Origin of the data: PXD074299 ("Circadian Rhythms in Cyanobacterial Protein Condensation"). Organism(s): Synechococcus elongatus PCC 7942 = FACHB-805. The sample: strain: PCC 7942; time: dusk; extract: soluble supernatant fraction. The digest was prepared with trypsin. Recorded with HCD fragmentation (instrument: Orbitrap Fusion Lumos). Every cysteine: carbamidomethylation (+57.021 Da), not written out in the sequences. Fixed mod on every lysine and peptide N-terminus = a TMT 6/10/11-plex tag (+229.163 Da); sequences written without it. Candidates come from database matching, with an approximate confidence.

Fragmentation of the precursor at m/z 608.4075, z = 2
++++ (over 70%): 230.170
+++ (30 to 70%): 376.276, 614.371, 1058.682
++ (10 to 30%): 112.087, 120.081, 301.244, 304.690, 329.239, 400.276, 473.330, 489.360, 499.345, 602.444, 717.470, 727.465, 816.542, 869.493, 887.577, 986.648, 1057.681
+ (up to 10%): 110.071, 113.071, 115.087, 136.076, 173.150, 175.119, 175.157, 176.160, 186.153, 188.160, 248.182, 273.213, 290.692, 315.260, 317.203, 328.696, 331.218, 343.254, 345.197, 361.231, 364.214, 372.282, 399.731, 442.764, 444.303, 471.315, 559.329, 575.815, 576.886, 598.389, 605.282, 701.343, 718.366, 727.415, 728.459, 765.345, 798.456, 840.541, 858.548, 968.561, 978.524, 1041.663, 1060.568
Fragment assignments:
* 230.170 = whole tag
* 301.244 = a1
* 329.239 = b1
* 372.282 = a2
* 376.276 = y1
* 400.276 = b2
* 489.360 = y2
* 499.345 = b3
* 602.444 = y3
* 614.371 = b4
* 717.470 = y4
* 816.542 = y5
* 840.541 = b6
* 887.577 = y6
Possible peptides:
1) VAVDLLK | firm, 99%
Modified residues: only the fixed ones
Error: +0.0 ppm
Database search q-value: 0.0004
Stretches of unproven order: none